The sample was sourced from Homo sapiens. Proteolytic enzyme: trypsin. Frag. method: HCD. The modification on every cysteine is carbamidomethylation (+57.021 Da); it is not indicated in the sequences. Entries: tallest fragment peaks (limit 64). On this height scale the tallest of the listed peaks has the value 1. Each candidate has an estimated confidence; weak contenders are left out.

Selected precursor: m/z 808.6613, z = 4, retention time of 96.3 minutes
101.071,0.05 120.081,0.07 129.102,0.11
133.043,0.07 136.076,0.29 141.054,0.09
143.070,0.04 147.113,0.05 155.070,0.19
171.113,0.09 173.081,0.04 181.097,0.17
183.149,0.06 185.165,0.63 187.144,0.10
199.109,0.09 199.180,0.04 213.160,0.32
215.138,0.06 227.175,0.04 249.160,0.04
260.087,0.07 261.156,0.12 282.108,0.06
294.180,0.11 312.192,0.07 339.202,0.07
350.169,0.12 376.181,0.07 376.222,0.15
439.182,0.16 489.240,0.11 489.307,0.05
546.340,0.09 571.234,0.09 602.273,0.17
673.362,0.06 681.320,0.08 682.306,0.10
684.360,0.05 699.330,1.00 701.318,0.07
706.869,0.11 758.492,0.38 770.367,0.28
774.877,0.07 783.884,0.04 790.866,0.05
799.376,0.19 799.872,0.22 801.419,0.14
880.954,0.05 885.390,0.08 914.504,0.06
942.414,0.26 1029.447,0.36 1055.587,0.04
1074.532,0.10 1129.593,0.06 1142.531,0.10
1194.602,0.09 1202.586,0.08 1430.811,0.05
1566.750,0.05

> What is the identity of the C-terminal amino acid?
K, that is, lysine.

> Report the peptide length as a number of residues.
The peptide is 29 residues long.

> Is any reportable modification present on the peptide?
Negative.

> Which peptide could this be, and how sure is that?
LVYLLRPPVESYCSTPTLLSGDAPPEDNK
Est. probability: 99%

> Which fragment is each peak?
699.330 (y(6)); 185.165 (a(2)); 758.492 (b(6)); 1029.447 (y(10)); 213.160 (b(2)); 136.076 (immonium Y); 770.367 (y(7)); 942.414 (y(9)); 602.273 (y(5)); 181.097 (int(TP-18)); 439.182 (int(PPED)); 376.222 (b(3)); 261.156 (y(2)); 350.169 (y(6)^2); 294.180 (int(PPV)); 129.102 (y(1)-18); 682.306 (y(6)-17); 187.144 (int(TL-28)); 1142.531 (y(11)); 546.340 (int(YLLR)); 199.109 (int(TP)); 171.113 (int(TP-28)); 885.390 (y(8)); 681.320 (y(6)-18); 376.181 (y(3)); 312.192 (int(PTL)); 133.043 (immonium C(cam)); 260.087 (int(SGD)); 215.138 (int(TL)); 880.954 (b(15)-18^2); 489.307 (b(4)); 147.113 (y(1)); 1430.811 (b(12)); 199.180 (int(LL-28)); 227.175 (int(LL))

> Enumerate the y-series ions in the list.
y1, y2, y3, y5, y6, y7, y8, y9, y10 and y11.

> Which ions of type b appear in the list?
b2, b3, b4, b6 and b12.